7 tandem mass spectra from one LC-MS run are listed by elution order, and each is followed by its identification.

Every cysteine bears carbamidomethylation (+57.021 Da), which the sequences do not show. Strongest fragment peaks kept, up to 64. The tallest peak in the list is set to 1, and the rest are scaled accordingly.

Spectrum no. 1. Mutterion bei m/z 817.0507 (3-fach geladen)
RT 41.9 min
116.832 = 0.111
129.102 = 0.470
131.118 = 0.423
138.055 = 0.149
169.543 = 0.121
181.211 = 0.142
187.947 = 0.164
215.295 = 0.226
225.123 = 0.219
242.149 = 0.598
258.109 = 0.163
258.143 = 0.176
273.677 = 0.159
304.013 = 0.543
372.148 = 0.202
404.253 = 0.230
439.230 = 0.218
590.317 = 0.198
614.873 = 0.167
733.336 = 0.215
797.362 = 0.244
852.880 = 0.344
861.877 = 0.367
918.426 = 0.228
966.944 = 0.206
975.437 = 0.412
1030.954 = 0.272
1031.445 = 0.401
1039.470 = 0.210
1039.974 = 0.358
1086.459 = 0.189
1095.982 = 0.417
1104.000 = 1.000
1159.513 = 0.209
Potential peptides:
- IQEQNIEQSERENMEGEKEK with an M+1 precursor [90%]
Theoretical neutral mass: 2447.1234 Da; Share of listed intensity explained: 65%; From protein: Transcription termination/antitermination protein NusA (nusA, A0AAI8MLH6); Taxon: Helicobacter cinaedi
Peak labels:
404.253 y3+
590.317 y5+
733.336 y12++
797.362 y13++
861.877 y14++
918.426 y15++
975.437 y16++
1039.470 y17++
1104.000 y18++
242.149 b2+
129.102 y1-H2O+
258.143 y2-H2O+
852.880 y14-H2O++
966.944 y16-NH3++
1030.954 y17-NH3++
1159.513 y19-NH3++
225.123 b2-NH3+
258.109 QE internal
372.148 EQN internal
1039.974 y17++ iso1

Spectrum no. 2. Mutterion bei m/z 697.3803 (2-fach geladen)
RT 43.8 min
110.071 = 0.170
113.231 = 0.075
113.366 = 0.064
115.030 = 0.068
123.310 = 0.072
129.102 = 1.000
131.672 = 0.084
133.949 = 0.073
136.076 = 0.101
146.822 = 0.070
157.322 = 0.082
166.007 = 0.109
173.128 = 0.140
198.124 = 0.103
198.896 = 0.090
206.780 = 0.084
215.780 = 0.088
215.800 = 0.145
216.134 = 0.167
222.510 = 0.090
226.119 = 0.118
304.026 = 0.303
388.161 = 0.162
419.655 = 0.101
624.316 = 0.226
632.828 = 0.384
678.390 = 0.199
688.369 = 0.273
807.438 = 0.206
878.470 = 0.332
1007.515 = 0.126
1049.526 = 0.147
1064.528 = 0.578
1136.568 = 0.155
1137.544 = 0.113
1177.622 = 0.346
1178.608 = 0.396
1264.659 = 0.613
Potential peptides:
- KSLGEAEEFVRK with an M+1 precursor [99%]
Theoretical neutral mass: 1391.7409 Da; Share of listed intensity explained: 59%; From protein: Aspartate--tRNA(Asp/Asn) ligase (aspS, A0AAI8MMG7); Taxon: Helicobacter cinaedi
Peak labels:
678.390 y5+
807.438 y6+
878.470 y7+
1007.515 y8+
1064.528 y9+
1177.622 y10+
1264.659 y11+
632.828 y11++
216.134 b2+
129.102 y1-H2O+
624.316 y11-NH3++
198.124 b2-H2O+
688.369 precursor-NH3++

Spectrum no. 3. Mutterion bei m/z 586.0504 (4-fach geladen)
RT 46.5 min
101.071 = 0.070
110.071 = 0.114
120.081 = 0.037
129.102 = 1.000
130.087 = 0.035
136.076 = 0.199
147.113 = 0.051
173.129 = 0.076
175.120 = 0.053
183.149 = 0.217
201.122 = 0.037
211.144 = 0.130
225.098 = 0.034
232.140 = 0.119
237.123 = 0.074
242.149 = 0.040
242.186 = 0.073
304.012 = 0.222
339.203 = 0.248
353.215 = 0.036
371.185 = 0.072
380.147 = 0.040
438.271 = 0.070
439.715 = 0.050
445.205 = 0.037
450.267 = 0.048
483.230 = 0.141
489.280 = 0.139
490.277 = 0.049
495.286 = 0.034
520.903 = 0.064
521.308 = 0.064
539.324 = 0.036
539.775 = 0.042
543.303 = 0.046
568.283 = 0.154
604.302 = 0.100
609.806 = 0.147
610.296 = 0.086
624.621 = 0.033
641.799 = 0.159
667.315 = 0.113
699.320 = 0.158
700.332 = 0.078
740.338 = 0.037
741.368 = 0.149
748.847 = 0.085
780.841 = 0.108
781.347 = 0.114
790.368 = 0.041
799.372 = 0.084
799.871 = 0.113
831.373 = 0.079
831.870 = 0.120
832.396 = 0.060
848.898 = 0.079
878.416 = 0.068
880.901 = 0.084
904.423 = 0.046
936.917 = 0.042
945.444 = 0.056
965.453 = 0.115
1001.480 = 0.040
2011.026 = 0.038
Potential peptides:
- IKPLQVTYDM(ox)GISHHDKEGR with an M+1 precursor [99%]
Theoretical neutral mass: 2339.1692 Da; Share of listed intensity explained: 56%; From protein: Exodeoxyribonuclease (lexA, A0AAI8MM40); Taxon: Helicobacter cinaedi
Peak labels:
175.120 y1+
232.140 y2+
489.280 y4+
604.302 y5+
741.368 y6+
371.185 y6++
878.416 y7+
439.715 y7++
965.453 y8+
483.230 y8++
539.775 y9++
568.283 y10++
641.799 y11++
699.320 y12++
780.841 y13++
520.903 y13+++
831.373 y14++
880.901 y15++
1001.480 y17++
700.332 y18+++
242.186 b2+
609.806 y11-CH4SO++
667.315 y12-CH4SO++
748.847 y13-CH4SO++
799.372 y14-CH4SO++
339.203 PLQ internal
380.147 TYD internal
438.271 PLQV internal
101.071 immonium Q
110.071 immonium H
136.076 immonium Y
781.347 y13++ iso1
799.871 y14-CH4SO++ iso1
831.870 y14++ iso1

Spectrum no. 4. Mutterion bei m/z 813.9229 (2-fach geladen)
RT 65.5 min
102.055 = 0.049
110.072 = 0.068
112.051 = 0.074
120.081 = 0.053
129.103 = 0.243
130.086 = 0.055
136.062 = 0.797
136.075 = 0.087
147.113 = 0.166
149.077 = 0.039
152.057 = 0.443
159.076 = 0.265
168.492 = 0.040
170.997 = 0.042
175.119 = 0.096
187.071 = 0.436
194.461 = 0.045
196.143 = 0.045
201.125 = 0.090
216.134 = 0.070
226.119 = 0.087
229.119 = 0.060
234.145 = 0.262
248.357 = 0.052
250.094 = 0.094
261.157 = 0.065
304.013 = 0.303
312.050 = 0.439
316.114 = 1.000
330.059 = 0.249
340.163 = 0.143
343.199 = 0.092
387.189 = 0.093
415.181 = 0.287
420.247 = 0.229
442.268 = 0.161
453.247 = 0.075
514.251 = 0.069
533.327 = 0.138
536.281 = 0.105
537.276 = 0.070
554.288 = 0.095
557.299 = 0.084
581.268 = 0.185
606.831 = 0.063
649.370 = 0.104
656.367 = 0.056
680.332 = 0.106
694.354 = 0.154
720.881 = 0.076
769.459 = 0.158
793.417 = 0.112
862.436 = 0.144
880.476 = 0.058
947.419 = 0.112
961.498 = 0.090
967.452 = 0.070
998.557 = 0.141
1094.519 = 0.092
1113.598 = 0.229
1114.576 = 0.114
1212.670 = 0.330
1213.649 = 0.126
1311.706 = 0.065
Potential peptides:
- DAEVVDTQHVISVSK [99%]
Theoretical neutral mass: 1625.8261 Da; Share of listed intensity explained: 49%; From protein: Large ribosomal subunit protein uL10 (rplJ, A0AAI8MNP3); Taxon: Helicobacter cinaedi; Specificity: one end was not made by the enzyme
Peak labels:
147.113 y1+
234.145 y2+
420.247 y4+
533.327 y5+
769.459 y7+
998.557 y9+
1113.598 y10+
557.299 y10++
1212.670 y11+
606.831 y11++
1311.706 y12+
656.367 y12++
720.881 y13++
187.071 b2+
316.114 b3+
415.181 b4+
514.251 b5+
1094.519 b10+
129.103 y1-H2O+
130.086 y1-NH3+
216.134 y2-H2O+
880.476 y8-NH3+
159.076 a2+
387.189 a4+
201.125 IS internal
229.119 EV internal
102.055 immonium E
110.072 immonium H

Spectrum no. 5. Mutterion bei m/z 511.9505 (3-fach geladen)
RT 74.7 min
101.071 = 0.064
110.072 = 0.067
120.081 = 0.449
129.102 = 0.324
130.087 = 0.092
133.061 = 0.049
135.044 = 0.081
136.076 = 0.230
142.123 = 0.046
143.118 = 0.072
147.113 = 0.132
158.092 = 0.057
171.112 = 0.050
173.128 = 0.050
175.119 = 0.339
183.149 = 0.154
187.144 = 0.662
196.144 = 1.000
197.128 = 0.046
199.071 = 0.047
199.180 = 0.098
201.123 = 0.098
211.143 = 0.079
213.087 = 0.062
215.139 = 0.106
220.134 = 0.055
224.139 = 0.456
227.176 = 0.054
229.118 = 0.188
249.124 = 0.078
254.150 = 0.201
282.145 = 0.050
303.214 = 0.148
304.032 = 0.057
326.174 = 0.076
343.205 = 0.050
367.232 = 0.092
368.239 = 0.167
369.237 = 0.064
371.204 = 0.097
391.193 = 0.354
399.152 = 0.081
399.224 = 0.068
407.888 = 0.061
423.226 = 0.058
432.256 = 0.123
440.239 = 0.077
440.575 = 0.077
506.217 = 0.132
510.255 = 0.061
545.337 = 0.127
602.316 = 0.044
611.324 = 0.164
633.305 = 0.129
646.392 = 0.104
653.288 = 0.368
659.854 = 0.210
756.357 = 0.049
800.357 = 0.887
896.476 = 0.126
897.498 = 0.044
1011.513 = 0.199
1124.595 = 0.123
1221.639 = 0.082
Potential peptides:
- TIPPLDSYTIEKR with an M+1 precursor [99%]
Theoretical neutral mass: 1531.8246 Da; Share of listed intensity explained: 32%; From protein: Metallopeptidase (HCBAA847_1911, A0AAI8MP15); Taxon: Helicobacter cinaedi
Peak labels:
175.119 y1+
303.214 y2+
432.256 y3+
545.337 y4+
646.392 y5+
896.476 y7+
1011.513 y8+
1124.595 y9+
1221.639 y10+
611.324 y10++
407.888 y10+++
659.854 y11++
215.139 b2+
158.092 y1-NH3+
440.239 y7-NH3++
602.316 y10-H2O++
197.128 b2-H2O+
187.144 a2+
326.174 PLD internal
423.226 PPLD internal
510.255 PPLDS internal
136.076 immonium Y

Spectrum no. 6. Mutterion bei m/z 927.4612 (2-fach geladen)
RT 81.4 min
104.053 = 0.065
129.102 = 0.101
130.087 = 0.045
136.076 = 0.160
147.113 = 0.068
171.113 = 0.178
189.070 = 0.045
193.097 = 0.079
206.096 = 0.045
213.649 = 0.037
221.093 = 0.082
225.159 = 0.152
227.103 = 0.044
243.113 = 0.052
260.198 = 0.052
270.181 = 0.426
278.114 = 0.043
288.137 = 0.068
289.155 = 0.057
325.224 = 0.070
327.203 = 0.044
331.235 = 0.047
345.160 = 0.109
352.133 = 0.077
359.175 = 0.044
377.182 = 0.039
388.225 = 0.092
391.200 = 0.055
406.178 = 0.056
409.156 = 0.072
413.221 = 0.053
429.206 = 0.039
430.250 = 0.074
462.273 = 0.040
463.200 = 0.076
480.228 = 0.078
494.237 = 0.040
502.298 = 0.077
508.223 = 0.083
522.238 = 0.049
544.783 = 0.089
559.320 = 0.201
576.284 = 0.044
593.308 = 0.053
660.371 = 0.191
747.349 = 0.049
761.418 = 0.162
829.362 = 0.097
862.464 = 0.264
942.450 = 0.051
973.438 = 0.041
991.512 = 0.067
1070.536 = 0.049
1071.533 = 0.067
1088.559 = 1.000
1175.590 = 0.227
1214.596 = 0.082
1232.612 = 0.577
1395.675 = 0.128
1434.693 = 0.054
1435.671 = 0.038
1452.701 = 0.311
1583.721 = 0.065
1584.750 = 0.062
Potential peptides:
- IGVMGYGSPETTTGGNALK with an M+1 precursor [99%]
Theoretical neutral mass: 1851.9037 Da; Share of listed intensity explained: 76%; From protein: Protein RecA (recA, A0AAI8ML62); Taxon: Helicobacter cinaedi
Peak labels:
147.113 y1+
260.198 y2+
331.235 y3+
502.298 y5+
559.320 y6+
660.371 y7+
761.418 y8+
862.464 y9+
991.512 y10+
1088.559 y11+
544.783 y11++
1175.590 y12+
1232.612 y13+
1395.675 y14+
1452.701 y15+
171.113 b2+
270.181 b3+
129.102 y1-H2O+
130.087 y1-NH3+
1071.533 y11-NH3+
1214.596 y13-H2O+
1434.693 y15-H2O+
1435.671 y15-NH3+
747.349 b8-H2O+
973.438 b10-H2O+
189.070 MG internal
193.097 GY-CO internal
221.093 GY internal
227.103 PE internal
278.114 GYG internal
288.137 GVM internal
345.160 GVMG internal
352.133 MGY internal
409.156 MGYG internal
104.053 immonium M
136.076 immonium Y

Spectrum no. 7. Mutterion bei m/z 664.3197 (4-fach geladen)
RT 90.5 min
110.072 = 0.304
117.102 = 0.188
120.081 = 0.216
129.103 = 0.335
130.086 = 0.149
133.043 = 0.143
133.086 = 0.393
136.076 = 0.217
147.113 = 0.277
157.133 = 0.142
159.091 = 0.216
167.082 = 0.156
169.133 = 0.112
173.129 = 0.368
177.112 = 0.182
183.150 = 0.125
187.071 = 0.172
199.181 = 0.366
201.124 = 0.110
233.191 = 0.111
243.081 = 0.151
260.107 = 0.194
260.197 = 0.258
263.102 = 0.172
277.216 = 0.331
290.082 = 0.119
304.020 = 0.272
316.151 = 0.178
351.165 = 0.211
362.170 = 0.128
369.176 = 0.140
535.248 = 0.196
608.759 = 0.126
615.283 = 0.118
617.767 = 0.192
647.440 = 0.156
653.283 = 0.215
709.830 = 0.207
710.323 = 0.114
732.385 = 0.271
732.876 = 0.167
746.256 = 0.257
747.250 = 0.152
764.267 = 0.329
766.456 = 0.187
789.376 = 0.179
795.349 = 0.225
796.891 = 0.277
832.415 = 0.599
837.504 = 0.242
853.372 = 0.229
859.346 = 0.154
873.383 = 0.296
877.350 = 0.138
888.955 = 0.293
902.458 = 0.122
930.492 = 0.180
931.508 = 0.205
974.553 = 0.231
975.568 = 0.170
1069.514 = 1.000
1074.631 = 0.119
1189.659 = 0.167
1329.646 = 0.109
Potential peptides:
- QMGESCAILAECESLHAHAQAVLK with an M+1 precursor [90%]
Theoretical neutral mass: 2652.2458 Da; Share of listed intensity explained: 35%; From protein: Histidinol dehydrogenase (hisD, A0AAI8QGV1); Taxon: Helicobacter cinaedi
Peak labels:
147.113 y1+
260.197 y2+
766.456 y7+
837.504 y8+
974.553 y9+
732.385 y13++
796.891 y14++
832.415 y15++
888.955 y16++
260.107 b2+
764.267 b7+
877.350 b8+
129.103 y1-H2O+
130.086 y1-NH3+
243.081 b2-NH3+
746.256 b7-H2O+
747.250 b7-NH3+
859.346 b8-H2O+
110.072 immonium H
133.043 immonium C(cam)

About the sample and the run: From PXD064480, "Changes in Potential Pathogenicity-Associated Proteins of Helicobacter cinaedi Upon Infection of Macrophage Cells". Organism(s): Helicobacter cinaedi CCUG 18818 = ATCC BAA-847. Proteome of Helicobacter cinaedi strain BAA-847 was profiled under standard culture conditions and after 24 h infection of M1-type macrophages derived from donor blood, to find proteins linked to pathogenicity and foam cell formation. Sample conditions: strain: ATCC BAA-847. Enzyme: trypsin. Note that the instrument was Q Exactive HF.